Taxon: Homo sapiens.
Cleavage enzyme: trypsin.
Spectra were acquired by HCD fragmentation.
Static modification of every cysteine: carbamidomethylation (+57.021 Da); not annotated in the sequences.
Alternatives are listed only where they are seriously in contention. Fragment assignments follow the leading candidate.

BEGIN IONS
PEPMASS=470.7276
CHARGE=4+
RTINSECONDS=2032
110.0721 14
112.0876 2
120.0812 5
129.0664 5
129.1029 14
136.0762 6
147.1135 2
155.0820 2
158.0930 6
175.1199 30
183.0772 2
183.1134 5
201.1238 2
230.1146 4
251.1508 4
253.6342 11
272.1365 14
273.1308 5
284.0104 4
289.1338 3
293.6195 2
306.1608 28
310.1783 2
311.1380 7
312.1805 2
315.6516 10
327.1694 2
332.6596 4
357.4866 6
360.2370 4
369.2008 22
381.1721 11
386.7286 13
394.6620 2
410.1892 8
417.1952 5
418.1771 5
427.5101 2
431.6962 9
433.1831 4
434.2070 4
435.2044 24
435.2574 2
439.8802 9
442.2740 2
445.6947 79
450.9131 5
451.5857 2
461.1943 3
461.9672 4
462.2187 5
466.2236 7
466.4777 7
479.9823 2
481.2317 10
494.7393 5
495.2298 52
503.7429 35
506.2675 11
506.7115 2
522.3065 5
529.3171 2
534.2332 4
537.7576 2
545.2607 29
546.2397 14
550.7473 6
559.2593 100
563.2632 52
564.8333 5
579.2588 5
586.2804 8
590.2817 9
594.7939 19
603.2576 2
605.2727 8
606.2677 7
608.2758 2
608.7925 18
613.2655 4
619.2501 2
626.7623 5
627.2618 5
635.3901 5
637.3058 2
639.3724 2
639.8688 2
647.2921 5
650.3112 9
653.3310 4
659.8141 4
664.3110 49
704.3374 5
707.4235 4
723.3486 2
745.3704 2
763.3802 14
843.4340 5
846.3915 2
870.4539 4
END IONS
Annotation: y1 = 175.1199 | y2 = 306.1608 | y3 = 435.2044 | y4 = 563.2632 | y5 = 664.3110 | y5++ = 332.6596 | y6 = 763.3802 | b2 = 272.1365 | b5++ = 315.6516 | b6++ = 381.1721 | b7++ = 445.6947 | b8++ = 495.2298 | b9++ = 559.2593 | b10++ = 608.7925 | b11+++ = 439.8802 | b12++ = 723.3486 | y1-NH3 = 158.0930 | y2-NH3 = 289.1338 | y3-H2O = 417.1952 | y3-NH3 = 418.1771 | y4-NH3 = 546.2397 | y4-H2O++ = 273.1308 | y6-H2O = 745.3704 | b5-NH3 = 613.2655 | b9-NH3++ = 550.7473 | b11-H2O++ = 650.3112 | parent-H2O++++ = 466.2236 | internal VT-H2O = 183.1134 | internal VT = 201.1238 | internal TQ = 230.1146 | imm R-NH3 = 112.0876 | parent-H2O++++ M+1 = 466.4777
Plausible peptides: {"RDSRN[Deamidated]MEVQVTQEMR": "almost certain, 99%"}
Modified residues: deamidation on N5
Error: +7.3 ppm
Measured neutral mass: 1878.881 Da